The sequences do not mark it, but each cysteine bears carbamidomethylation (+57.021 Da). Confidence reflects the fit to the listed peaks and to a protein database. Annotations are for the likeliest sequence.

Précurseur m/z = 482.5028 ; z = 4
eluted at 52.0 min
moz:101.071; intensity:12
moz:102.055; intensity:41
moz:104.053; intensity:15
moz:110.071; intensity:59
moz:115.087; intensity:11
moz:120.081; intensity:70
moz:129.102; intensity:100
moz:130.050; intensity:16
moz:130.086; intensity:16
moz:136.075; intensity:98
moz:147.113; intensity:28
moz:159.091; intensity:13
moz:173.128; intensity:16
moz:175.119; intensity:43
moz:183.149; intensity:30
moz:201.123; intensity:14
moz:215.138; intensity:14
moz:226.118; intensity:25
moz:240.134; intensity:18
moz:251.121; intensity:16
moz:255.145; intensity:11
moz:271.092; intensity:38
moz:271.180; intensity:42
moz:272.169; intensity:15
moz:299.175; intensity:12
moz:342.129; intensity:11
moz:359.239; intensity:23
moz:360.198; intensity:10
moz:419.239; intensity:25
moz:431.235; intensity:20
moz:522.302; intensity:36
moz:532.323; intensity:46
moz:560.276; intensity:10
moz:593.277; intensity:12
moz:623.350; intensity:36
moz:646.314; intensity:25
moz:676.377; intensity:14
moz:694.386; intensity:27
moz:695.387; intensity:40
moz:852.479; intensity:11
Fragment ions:
175.119	y1 +R
272.169	y2 +P
419.239	y3 +F
532.323	y4 +L
695.387	y5 +Y
255.145	y2-17
431.235	b7-18^2
183.149	a2
226.118	internal-PQ
101.071	imm Q
102.055	imm E
110.071	imm H
120.081	imm F
136.075	imm Y
159.091	imm W
Ranking:
1) PLEKPQWESHYLFPR (90%)
Chemical formula: C92H131N23O23
Calculated mass: 1925.9788 Da
Error: +1.7 ppm
Intensity explained: 49%
Backbone bonds with an ion: 5 of 14
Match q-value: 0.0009
Source protein: Nucleolar complex protein 4 homolog (Noc4l, Q8BHY2)
Protein positions: 133-147
Taxon: Mus musculus
Neutral mass: 1925.982 Da
Stretches of unproven order: P1-H10

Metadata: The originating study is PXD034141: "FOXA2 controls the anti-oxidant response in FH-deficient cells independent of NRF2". organism=Mus musculus. Recorded for this sample: strain: Fh1-/- clone 1 cell line; material: cells; genotype: Fh1 knockout; time: 48 hours culture; extract: RIME immunoprecipitation, on-bead tryptic digest. Protease used: trypsin. Fragmentation by HCD; spectra measured on Q Exactive HF.